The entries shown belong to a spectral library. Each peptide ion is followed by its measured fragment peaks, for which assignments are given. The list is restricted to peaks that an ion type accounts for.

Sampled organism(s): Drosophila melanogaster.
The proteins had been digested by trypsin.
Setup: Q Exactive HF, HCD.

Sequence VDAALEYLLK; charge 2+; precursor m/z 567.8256
84.082;118 [imm. K-NH3] 86.097;999 [imm. L/I] 129.103;117 [y1-H2O] 136.076;195 [imm. Y] 147.113;198 [y1] 187.108;287 [a2] 215.103;484 [b2] 258.109;145 [internal DAA] 286.140;192 [b3] 406.198;162 [internal LEY]
536.346;190 [y4] 665.388;168 [y5] 778.475;348 [y6] 849.511;161 [y7] 920.555;338 [y8] 1035.571;299 [y9]
Confidence in the match: 99%